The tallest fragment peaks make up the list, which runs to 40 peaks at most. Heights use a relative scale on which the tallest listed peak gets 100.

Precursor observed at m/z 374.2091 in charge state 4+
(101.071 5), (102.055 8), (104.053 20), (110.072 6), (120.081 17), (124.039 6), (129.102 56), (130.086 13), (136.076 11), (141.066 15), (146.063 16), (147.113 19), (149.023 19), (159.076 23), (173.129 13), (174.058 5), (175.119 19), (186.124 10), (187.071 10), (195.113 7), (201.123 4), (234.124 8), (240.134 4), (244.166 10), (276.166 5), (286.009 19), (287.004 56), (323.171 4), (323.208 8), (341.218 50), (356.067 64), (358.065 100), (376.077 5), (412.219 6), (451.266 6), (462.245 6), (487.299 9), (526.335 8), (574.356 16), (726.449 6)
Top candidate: GEKPPQMSLGKPPK
Certainty: 99%
PTMs: none | Calculated monoisotopic mass: 1492.8072 Da | Precursor mass error: +0.1 ppm | Cleavages seen: 7 of 13 | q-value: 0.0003 | Protein match: BCLAF1 and THRAP3 family member 3 (Bclaf3, A2AG58) | Taxon: Mus musculus
Explained peaks:
(101.071 5) [imm(Q)], (102.055 8) [imm(E)], (104.053 20) [imm(M)], (110.072 6) [unassigned], (120.081 17) [unassigned], (124.039 6) [unassigned], (129.102 56) [y1-H2O], (130.086 13) [y1-NH3], (136.076 11) [unassigned], (141.066 15) [unassigned], (146.063 16) [unassigned], (147.113 19) [y1], (149.023 19) [unassigned], (159.076 23) [a2], (173.129 13) [unassigned], (174.058 5) [unassigned], (175.119 19) [unassigned], (186.124 10) [unassigned], (187.071 10) [b2], (195.113 7) [unassigned], (201.123 4) [unassigned], (234.124 8) [unassigned], (240.134 4) [unassigned], (244.166 10) [y2], (276.166 5) [unassigned], (286.009 19) [unassigned], (287.004 56) [unassigned], (323.171 4) [PPQ internal], (323.208 8) [y3-H2O], (341.218 50) [y3], (356.067 64) [unassigned], (358.065 100) [unassigned], (376.077 5) [unassigned], (412.219 6) [b4], (451.266 6) [KPPQ internal], (462.245 6) [unassigned], (487.299 9) [unassigned], (526.335 8) [y5], (574.356 16) [unassigned], (726.449 6) [y7]

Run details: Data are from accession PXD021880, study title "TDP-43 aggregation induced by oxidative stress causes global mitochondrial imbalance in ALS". Sample origin: Mus musculus. Digest: trypsin. Measured on Q Exactive HF. Charge deconvolution was applied to those fragments whose charge was readable.